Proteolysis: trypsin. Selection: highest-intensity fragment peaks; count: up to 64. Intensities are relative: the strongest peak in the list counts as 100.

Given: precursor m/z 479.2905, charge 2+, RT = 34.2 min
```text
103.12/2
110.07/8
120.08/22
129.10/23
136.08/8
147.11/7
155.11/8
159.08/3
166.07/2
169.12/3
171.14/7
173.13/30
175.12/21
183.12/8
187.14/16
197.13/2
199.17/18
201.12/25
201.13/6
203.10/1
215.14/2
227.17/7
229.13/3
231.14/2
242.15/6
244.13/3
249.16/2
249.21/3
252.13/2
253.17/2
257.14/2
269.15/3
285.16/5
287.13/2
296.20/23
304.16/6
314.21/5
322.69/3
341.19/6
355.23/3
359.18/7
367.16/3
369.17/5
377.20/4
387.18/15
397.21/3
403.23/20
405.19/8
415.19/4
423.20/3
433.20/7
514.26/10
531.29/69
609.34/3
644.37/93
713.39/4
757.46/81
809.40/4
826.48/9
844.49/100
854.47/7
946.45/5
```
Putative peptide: LSLLQVER
Certainty: 98%
Elemental formula: C42H76N12O13
Precursor error: +1.0 ppm
Intensity explained: 66%
Backbone bonds with an ion: 7 of 7
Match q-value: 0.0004
Neutral mass: 956.566 Da
Order not fixed by the main ion series: none
Identified fragments: y1 175.12, y2 304.16, y3 403.23, y4 531.29, y5 644.37, y5++ 322.69, y6 757.46, y7 844.49, b2 201.12, b3 314.21, y2-NH3 287.13, y4-NH3 514.26, y4-H2O++ 257.14, y7-H2O 826.48, b3-H2O 296.20, a2 173.13, internal LL 227.17, internal LQ 242.15, internal LLQ 355.23